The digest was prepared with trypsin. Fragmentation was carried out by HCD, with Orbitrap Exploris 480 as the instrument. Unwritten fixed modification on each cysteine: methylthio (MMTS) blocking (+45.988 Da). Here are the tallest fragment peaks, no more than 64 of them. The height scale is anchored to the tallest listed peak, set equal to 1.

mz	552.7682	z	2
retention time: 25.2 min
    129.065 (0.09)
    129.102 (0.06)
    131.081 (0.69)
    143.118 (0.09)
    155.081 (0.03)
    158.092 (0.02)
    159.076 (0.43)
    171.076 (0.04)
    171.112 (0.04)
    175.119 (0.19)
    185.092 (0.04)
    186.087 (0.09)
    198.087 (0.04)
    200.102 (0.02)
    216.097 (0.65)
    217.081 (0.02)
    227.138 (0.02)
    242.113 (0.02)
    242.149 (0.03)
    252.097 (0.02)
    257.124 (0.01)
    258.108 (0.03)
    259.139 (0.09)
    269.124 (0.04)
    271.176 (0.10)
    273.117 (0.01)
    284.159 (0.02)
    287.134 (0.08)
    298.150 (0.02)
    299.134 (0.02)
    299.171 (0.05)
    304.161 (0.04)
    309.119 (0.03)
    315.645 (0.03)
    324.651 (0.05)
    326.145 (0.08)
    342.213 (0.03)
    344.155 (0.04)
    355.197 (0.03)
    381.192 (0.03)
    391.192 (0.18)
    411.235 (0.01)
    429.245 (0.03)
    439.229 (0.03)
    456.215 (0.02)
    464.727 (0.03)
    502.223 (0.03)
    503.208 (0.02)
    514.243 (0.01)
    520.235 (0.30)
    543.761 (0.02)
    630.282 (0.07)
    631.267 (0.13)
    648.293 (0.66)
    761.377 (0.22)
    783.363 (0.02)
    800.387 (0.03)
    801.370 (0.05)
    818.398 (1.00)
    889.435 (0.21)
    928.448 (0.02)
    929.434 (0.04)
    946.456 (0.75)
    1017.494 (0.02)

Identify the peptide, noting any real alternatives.
SAGAGLQESER
Estimated probability: 99%

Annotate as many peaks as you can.
129.065  internal-AG
131.081  a2
143.118  internal-GL-CO
158.092  y1-NH3
159.076  b2
171.112  internal-GL
175.119  y1
186.087  internal-GAG
198.087  b3-H2O
200.102  internal-AGA
216.097  b3
217.081  internal-ES
242.149  internal-LQ
257.124  internal-AGAG
258.108  internal-QE
259.139  a4
269.124  b4-H2O
287.134  b4
299.171  internal-GLQ
304.161  y2
315.645  y5-H2O++
324.651  y5++
326.145  b5-H2O
344.155  b5
381.192  y6++
391.192  y3
439.229  b6-H2O
464.727  y9-H2O++
502.223  y4-H2O
503.208  y4-NH3
520.235  y4
543.761  precursor-H2O++
630.282  y5-H2O
631.267  y5-NH3
648.293  y5
761.377  y6
783.363  b9-H2O
800.387  y7-H2O
801.370  b9
818.398  y7
889.435  y8
928.448  y9-H2O
929.434  y9-NH3
946.456  y9
1017.494  y10

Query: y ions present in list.
y1, y2, y3, y4, y5, y6, y7, y8, y9 and y10.

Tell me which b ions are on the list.
b2, b3, b4, b5 and b9.

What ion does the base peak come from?
At m/z 818.398: y7, corresponding to the last 7 residues (GLQESER), charge 1+.